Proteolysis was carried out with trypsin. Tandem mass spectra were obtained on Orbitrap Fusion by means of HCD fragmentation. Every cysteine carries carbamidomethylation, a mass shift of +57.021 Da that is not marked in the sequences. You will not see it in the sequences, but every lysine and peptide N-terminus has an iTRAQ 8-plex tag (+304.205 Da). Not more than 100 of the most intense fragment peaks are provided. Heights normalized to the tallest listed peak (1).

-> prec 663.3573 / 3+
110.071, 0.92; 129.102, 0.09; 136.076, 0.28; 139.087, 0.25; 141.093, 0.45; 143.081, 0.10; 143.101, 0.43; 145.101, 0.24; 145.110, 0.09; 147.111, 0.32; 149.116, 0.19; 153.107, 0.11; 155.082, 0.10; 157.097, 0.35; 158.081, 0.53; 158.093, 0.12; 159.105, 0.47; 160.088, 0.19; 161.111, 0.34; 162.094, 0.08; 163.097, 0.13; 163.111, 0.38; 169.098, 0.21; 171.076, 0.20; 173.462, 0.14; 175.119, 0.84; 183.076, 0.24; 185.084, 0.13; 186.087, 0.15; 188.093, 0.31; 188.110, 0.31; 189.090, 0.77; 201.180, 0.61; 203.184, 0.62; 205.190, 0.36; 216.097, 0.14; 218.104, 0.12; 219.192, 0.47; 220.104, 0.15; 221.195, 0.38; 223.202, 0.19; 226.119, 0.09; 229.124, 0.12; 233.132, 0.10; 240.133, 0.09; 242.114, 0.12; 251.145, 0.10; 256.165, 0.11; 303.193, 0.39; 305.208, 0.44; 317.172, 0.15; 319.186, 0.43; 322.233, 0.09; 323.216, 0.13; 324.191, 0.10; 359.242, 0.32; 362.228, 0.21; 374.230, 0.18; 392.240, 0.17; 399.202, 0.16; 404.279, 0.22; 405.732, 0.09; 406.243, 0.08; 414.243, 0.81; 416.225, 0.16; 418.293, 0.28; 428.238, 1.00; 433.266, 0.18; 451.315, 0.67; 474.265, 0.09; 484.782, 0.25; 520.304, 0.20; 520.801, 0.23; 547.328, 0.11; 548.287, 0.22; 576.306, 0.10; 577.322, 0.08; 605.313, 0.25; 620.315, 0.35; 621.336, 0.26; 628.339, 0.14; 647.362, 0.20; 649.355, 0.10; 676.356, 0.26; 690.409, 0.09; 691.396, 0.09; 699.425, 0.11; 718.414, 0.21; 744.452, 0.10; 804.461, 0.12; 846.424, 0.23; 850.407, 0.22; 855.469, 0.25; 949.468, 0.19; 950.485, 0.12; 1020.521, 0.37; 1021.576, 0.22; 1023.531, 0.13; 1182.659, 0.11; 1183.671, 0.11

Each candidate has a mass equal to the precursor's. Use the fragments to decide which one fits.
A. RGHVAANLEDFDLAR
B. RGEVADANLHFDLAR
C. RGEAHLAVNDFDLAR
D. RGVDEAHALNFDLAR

C
Matching b and y ions: 4 for A, 5 for B, 13 for C and 4 for D.

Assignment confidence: 99%
Annotation:
110.071	H immonium
158.093	y1-NH3
175.119	y1
229.124	y4-NH3^2+
324.191	b3^2+
359.242	y3
428.238	b5^2+
474.265	y4
484.782	b6^2+
520.304	b7^2+
520.801	b7^2+ iso1
621.336	y5
718.414	b4
850.407	y7
855.469	b5
949.468	y8
1020.521	y9
1021.576	b7-H2O